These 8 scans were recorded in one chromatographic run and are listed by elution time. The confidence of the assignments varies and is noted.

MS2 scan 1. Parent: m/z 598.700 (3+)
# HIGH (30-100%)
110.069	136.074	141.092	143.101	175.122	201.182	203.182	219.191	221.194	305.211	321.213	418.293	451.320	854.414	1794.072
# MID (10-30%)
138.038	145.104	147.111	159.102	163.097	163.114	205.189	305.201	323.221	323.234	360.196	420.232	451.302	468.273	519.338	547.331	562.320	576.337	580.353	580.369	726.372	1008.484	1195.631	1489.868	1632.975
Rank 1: (+304.21)-IELRPTSIEK(+304.21) (weak)
Annotated peaks: 451.320 y1 +K(+304.21); 580.369 y2 +E; 418.293 b1 +(+304.21)-I; 547.331 b2 +E; 519.338 a2; 305.211 cleaved tag

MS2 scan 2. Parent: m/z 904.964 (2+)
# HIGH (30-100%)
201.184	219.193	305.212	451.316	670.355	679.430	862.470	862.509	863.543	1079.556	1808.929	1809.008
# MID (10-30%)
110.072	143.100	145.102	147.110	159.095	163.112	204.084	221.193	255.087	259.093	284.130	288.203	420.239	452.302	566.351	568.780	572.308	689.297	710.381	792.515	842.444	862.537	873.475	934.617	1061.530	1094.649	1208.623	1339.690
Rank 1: no peptide assigned

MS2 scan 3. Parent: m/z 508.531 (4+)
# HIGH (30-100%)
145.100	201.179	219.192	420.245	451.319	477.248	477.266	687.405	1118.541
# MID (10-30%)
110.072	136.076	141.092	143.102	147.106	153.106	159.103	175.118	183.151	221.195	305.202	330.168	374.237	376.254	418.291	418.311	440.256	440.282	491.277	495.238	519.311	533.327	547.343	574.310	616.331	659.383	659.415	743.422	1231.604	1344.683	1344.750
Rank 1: unidentified

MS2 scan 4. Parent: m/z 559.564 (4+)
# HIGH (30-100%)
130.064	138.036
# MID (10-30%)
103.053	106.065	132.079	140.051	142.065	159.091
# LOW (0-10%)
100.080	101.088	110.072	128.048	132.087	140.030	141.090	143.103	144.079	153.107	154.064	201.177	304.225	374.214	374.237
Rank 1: no confident match

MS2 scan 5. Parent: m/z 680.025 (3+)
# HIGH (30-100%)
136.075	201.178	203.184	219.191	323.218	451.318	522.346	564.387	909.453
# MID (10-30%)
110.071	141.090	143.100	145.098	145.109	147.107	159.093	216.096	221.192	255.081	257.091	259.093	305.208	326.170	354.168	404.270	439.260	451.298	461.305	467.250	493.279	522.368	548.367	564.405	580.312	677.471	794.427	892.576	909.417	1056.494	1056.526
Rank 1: (+304.21)-STSVDDFMESIAK(+304.21) (moderate)
Annotated peaks: 451.318 y1 +K(+304.21); 522.368 y2 +A; 794.427 b5; 909.453 b6 +D; 1056.526 b7 +F

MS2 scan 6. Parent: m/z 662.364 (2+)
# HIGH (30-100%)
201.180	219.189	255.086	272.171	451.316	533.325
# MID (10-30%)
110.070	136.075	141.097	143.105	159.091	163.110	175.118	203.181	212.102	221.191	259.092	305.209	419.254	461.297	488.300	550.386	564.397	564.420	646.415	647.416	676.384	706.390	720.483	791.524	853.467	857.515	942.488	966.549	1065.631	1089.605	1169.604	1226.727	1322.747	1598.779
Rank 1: unidentified

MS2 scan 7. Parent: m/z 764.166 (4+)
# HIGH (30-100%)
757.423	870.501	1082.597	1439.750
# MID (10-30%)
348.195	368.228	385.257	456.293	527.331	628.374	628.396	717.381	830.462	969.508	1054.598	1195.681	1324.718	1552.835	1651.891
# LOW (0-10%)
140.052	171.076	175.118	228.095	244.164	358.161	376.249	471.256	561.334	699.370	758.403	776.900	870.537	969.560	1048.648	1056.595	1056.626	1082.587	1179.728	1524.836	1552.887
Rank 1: no peptide assigned

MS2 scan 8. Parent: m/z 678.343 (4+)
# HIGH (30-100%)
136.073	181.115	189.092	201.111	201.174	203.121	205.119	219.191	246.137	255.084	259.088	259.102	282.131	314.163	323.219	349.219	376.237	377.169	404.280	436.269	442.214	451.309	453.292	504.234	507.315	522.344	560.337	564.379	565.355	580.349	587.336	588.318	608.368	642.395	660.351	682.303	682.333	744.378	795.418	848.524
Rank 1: no reliable match

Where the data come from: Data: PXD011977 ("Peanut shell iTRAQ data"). Taxon: Arachis hypogaea. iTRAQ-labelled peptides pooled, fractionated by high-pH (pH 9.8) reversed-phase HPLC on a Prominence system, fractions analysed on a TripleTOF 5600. The sample: run type: fraction series; material: shell; extract: high-pH reversed-phase peptide fraction; itraq channels: mixed treatment conditions. Digestion enzyme: trypsin. Spectrometer: TripleTOF 5600.